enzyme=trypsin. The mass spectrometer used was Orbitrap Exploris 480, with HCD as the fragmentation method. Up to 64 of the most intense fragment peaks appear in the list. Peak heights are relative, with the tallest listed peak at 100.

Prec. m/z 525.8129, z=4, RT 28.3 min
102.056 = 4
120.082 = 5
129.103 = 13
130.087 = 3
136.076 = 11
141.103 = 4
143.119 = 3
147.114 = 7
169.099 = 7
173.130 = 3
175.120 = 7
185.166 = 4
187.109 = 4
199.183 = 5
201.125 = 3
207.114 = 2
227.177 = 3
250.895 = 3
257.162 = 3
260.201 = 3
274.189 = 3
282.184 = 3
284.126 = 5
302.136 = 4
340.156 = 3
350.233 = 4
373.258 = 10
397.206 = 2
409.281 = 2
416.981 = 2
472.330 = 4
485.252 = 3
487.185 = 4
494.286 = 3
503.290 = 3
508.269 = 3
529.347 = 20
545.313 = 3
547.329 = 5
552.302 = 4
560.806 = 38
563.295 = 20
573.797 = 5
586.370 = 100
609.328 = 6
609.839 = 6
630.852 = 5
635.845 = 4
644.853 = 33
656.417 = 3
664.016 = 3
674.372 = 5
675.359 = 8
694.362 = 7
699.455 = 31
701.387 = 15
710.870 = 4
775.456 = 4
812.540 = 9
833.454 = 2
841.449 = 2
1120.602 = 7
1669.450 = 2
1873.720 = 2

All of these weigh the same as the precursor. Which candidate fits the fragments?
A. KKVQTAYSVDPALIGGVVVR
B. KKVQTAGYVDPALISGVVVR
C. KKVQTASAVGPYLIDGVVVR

Option A, KKVQTAYSVDPALIGGVVVR.

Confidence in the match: secure, 99%
Assignments: 586.370 = y6, 560.806 = b10++, 644.853 = b12++, 699.455 = y7, 529.347 = y5, 701.387 = b13++, 129.103 = b2++, 136.076 = Y immonium, 373.258 = y3, 812.540 = y8, 169.099 = int. PA, 1120.602 = b10, 175.120 = y1, 609.328 = b11++, 284.126 = int. DPA, 199.183 = int. LI-CO, 472.330 = y4, 302.136 = int. SVD, 187.109 = int. SV, 350.233 = y7++, 141.103 = int. PA-CO, 635.845 = b12-H2O++, 274.189 = y2, 494.286 = b9-H2O++, 656.417 = b6, 257.162 = y2-NH3, 227.177 = int. LI, 503.290 = b9++, 282.184 = int. PAL